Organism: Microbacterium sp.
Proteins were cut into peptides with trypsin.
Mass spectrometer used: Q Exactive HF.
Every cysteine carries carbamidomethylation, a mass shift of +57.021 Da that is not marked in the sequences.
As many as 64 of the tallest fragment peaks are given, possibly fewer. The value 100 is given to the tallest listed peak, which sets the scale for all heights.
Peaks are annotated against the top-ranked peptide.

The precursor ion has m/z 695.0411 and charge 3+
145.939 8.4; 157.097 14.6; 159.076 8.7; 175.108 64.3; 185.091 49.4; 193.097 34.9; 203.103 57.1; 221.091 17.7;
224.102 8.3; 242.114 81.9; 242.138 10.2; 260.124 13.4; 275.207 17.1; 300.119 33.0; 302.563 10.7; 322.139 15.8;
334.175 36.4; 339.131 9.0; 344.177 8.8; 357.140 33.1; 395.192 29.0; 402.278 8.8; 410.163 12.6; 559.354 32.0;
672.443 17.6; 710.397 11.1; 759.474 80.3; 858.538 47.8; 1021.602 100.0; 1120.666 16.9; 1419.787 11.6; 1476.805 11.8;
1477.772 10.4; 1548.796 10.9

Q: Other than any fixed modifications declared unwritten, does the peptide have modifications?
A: No, none to report.

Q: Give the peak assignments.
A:
- 275.207: y2
- 559.354: y5
- 672.443: y6
- 759.474: y7
- 858.538: y8
- 1021.602: y9
- 1120.666: y10
- 1419.787: y13
- 710.397: y13++
- 1476.805: y14
- 203.103: b2
- 260.124: b3
- 185.091: b2-H2O
- 242.114: b3-H2O
- 175.108: a2
- 159.076: int TG
- 193.097: int GY-CO
- 221.091: int GY
- 300.119: int PSD
- 322.139: int TGY
- 334.175: int GYL
- 357.140: int GPSD

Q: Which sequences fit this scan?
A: TTGYLAGPSDVYVSLGQVKK
Reliability: 99%

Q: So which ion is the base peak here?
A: m/z 1021.602 is due to y9, that is, the last 9 residues (YVSLGQVKK), charge 1+.

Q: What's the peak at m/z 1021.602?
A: At m/z 1021.602: y9, corresponding to the last 9 residues (YVSLGQVKK), charge 1+.

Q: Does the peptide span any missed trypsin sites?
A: The peptide has 1, after K19.

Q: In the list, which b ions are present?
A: b2 and b3.